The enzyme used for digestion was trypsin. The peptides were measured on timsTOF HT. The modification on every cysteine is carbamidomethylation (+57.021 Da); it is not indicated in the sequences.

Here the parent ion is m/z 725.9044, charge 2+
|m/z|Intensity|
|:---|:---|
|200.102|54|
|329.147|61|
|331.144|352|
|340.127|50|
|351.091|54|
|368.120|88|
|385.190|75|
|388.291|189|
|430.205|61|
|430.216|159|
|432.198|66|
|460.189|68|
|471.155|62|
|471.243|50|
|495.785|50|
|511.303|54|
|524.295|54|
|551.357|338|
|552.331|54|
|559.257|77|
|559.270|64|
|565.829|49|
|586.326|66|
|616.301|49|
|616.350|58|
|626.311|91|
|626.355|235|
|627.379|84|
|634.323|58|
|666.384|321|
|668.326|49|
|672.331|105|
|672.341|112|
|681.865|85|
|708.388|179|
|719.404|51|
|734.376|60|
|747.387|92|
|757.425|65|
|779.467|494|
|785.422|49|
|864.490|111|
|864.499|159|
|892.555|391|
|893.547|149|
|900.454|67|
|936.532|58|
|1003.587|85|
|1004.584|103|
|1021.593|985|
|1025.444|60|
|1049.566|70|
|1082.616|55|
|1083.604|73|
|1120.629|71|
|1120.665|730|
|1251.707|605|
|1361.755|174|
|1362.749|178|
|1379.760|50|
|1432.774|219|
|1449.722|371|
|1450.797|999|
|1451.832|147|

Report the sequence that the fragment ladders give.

Taking the precursor at m/z 725.9044 with its charge of 2+, we get a neutral mass of 1449.794 Da.

Reading the y ions from the C-terminus, with water plus a proton (19.018) as the start:
y? 388.291: +369.273 = residues left unassigned
y? 551.357: +163.066 = Y
y? 666.384: +115.027 = D
y? 779.467: +113.083 = L/I
y? 892.555: +113.088 = L/I
y? 1021.593: +129.038 = E
y? 1120.665: +99.072 = V
y? 1251.707: +131.042 = M
y? 1379.760: +128.053 = Q
Beyond the last y ion, up to the whole peptide (MH+): 71.04 = A

The b ladder begins at 1.007 (a proton) and is read from the N-terminus:
b2 200.102: +199.095 = possibly A + Q (order not shown)
b3 331.144: +131.042 = M
b4 430.216: +99.072 = V
b5 559.257: +129.041 = E
b6 672.341: +113.084 = L/I
b7 785.422: +113.081 = L/I
b8 900.454: +115.032 = D

Result: AQMVELLDY<gap 369.273>, incomplete where a mass is shown. Any L could be I.

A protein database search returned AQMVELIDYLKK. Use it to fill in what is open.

Gap 369.273 -> LKK (369.274)
The whole peptide comes to 1449.790 Da, against 1449.794 measured.

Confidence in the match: 0.99
Assigned peaks: 388.291 -> y3, 551.357 -> y4, 666.384 -> y5, 779.467 -> y6, 892.555 -> y7, 1021.593 -> y8, 511.303 -> y8++, 1120.665 -> y9, 1251.707 -> y10, 626.355 -> y10++, 1379.760 -> y11, 200.102 -> b2, 331.144 -> b3, 430.216 -> b4, 559.257 -> b5, 672.341 -> b6, 785.422 -> b7, 900.454 -> b8, 1003.587 -> y8-H2O, 1361.755 -> y11-H2O, 1362.749 -> y11-NH3, 681.865 -> y11-NH3++, 757.425 -> a7, 1450.797 -> precursor, 471.243 -> int ELID, 1004.584 -> y8-H2O isotope